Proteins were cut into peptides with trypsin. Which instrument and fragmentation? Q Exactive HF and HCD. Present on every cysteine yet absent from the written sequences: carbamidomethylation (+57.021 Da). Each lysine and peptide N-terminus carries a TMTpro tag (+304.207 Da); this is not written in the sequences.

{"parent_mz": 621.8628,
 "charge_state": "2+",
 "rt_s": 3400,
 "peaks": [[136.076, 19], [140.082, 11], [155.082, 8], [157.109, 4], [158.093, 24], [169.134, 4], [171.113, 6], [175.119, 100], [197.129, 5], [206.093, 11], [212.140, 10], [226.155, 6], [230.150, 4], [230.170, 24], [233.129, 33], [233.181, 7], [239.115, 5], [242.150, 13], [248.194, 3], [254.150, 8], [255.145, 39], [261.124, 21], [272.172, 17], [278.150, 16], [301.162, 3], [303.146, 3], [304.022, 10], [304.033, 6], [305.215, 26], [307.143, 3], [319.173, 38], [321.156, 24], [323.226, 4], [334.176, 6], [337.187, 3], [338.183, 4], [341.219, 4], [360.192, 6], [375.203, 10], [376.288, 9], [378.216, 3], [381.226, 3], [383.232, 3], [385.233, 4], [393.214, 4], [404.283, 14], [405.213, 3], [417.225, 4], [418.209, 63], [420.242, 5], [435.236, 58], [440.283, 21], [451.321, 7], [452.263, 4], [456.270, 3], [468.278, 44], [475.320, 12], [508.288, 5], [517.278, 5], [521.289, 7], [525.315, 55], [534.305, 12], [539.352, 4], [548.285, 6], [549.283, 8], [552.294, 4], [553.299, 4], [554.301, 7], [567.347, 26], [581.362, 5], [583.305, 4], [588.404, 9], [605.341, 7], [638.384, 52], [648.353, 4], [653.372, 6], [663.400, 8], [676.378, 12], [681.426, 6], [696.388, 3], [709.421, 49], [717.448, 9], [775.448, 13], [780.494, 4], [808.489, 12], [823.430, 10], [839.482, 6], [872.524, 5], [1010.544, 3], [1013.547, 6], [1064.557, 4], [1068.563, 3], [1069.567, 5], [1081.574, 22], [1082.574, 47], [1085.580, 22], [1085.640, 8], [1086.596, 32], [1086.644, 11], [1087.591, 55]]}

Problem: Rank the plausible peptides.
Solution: {"YVAAVPYR": "secure, 99%"}

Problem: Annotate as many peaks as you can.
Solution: 136.076 immonium Y, 157.109 y1-H2O+, 158.093 y1-NH3+, 175.119 y1+, 242.150 int VAA, 305.215 tag ion, 321.156 y2-NH3+, 338.183 y2+, 341.219 int VAAV, 360.192 int VPY, 417.225 y3-H2O+, 418.209 y3-NH3+, 435.236 y3+, 440.283 a1+, 468.278 b1+, 517.278 y4-NH3+, 534.305 y4+, 539.352 a2+, 567.347 b2+, 605.341 y5+, 638.384 b3+, 676.378 y6+, 681.426 a4+, 709.421 b4+, 775.448 y7+, 780.494 a5+, 808.489 b5+

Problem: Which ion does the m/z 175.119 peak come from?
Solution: m/z: 175.119 | Ion: y1+ | Description: the last residue (R), charge 1+

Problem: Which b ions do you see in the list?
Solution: b1, b2, b3, b4 and b5.